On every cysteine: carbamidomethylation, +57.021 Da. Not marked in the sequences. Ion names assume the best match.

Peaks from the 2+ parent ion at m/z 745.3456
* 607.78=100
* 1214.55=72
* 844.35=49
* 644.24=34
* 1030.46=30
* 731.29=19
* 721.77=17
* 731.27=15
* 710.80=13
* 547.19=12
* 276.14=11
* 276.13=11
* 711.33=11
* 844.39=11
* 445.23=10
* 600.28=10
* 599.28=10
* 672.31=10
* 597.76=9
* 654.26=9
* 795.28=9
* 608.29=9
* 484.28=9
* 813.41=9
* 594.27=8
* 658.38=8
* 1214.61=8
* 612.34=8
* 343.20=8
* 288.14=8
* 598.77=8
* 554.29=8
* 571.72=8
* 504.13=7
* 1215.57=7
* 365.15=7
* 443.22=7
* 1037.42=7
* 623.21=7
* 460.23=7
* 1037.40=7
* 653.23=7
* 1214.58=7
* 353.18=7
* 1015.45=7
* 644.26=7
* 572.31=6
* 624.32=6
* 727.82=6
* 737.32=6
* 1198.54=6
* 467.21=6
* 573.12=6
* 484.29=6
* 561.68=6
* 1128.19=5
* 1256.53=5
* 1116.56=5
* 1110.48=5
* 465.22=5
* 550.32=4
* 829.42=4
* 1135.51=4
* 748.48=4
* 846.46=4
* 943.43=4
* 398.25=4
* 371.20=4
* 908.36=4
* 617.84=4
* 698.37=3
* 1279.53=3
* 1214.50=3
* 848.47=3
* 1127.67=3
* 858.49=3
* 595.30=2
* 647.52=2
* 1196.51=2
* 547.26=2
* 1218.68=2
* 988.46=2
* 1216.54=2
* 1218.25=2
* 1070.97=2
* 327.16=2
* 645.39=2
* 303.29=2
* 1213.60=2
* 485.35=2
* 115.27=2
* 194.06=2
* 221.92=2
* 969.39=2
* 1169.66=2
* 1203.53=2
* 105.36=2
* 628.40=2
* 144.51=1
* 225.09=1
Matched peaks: 547.19: y3 +Y(+79.97)ER | 644.24: y4 +P | 731.27: y5 +S | 844.35: y6 +L | 943.43: y7 +V | 1030.46: y8 +S | 1214.55: y10 +PS | 607.78: y10++ | 276.13: b2 +FQ | 460.23: b4 +PS | 547.26: b5 +S | 598.77: y10-H2O++ | 829.42: b8-NH3 | 484.28: int(PSSVL)
Sequence: FQPSSVLSPY(+79.97)ER
Match confidence: 99%
Modifications: phosphorylation on Y10; Formula: C64H97N16O23P; Calculated monoisotopic mass: 1488.6650 Da; Error: +7.8 ppm; Backbone bonds with an ion: 7 of 11; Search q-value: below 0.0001; Observed mass: 1488.677 Da; Residues the ladder does not order: F1-Q2, P3-S4, Y10-R12

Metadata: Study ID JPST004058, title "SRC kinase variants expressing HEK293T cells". Organism: Homo sapiens. Experimental condition: strain: HEK293T; material: cell lysate; extract: TiO2 phosphopeptide enrichment. Cleaved with trypsin.